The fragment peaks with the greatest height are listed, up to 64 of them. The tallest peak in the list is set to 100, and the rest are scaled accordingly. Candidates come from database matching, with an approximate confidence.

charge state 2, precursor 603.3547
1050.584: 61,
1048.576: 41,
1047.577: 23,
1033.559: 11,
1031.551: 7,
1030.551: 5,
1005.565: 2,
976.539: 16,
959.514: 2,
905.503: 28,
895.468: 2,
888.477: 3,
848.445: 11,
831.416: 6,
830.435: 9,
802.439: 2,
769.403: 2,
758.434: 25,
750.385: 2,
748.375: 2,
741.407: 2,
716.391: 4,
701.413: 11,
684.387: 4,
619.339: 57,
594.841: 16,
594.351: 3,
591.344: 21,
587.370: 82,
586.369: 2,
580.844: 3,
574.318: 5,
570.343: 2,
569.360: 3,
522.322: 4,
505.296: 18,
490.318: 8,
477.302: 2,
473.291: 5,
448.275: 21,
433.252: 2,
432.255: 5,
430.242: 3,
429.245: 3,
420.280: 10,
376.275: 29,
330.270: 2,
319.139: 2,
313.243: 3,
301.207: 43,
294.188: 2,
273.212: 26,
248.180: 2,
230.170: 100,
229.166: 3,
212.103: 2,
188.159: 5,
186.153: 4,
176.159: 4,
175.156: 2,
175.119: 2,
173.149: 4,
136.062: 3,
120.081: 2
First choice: [+229.1629]-AFGNPNK[+229.1629] - 0.99
PTMs: a TMT 6/10/11-plex tag on the N-terminus and a TMT 6/10/11-plex tag on K7
Theoretical neutral mass: 1204.6970 Da
Error: -1.8 ppm
Matched intensity: 68%
Cleavages seen: 6 of 6
Observed mass: 1204.695 Da
Order not fixed by the main ion series: none
Assignments: {"y1": 376.275, "y2": 490.318, "y3": 587.370, "y4": 701.413, "y5": 758.434, "y6": 905.503, "b1": 301.207, "b2": 448.275, "b3": 505.296, "b4": 619.339, "b5": 716.391, "b6": 830.435, "y2-NH3": 473.291, "y3-H2O": 569.360, "y3-NH3": 570.343, "y4-NH3": 684.387, "y5-NH3": 741.407, "y6-NH3": 888.477, "a1": 273.212, "a2": 420.280, "a3": 477.302, "a4": 591.344, "a6": 802.439, "precursor-H2O(2+)": 594.351, "precursor-NH3(2+)": 594.841, "int. NP": 212.103, "int. FGN": 319.139, "imm. F": 120.081, "whole tag": 230.170}

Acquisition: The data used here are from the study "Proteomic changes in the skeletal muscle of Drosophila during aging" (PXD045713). organism=Drosophila melanogaster. Recorded for this sample: run type: fraction series; strain: w1118; material: thorax (skeletal muscle), male; mixed conditions: age 1 week and 8 weeks; fraction: 2. Digestion of the proteins employed trypsin. Instrument: Orbitrap Fusion (fragmentation by HCD).